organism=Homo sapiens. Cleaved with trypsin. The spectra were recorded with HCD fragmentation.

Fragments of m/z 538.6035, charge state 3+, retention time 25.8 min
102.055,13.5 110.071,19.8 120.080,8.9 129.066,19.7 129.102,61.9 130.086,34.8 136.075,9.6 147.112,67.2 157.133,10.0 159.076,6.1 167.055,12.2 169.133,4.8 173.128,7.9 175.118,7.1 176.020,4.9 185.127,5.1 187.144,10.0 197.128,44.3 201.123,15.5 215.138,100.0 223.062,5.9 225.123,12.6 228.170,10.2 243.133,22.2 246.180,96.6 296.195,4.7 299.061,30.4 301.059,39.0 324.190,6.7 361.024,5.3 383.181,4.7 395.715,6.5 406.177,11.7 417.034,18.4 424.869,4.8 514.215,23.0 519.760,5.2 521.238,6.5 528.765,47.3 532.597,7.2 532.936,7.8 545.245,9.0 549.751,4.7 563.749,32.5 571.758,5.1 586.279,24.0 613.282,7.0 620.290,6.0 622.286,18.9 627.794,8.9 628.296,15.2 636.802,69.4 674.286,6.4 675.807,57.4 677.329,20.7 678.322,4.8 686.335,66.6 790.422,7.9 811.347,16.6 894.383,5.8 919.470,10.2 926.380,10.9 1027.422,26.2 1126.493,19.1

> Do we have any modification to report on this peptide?
Yes. On the peptide: carbamidomethylation on C10.

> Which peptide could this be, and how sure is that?
EIVTDHELRC[+57.0215]DVK
Confidence in the match: 99%

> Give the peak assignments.
a1 (102.055) | imm H (110.071) | y1-H2O (129.102) | y1-NH3 (130.086) | y1 (147.112) | int(VT-CO) (173.128) | int(VT) (201.123) | a2 (215.138) | b2-H2O (225.123) | y2-H2O (228.170) | b2 (243.133) | y2 (246.180) | b3-H2O (324.190) | y6++ (395.715) | y10+++ (424.869) | y8-H2O++ (519.760) | y4 (521.238) | y8++ (528.765) | p-H2O+++ (532.597) | p-H2O+++ isotope (532.936) | int(LRC[+57.0215]D) (545.245) | y9++ (586.279) | y10-H2O++ (627.794) | y10++ (636.802) | b11-H2O++ (675.807) | y11++ (686.335) | y6 (790.422) | y7 (919.470)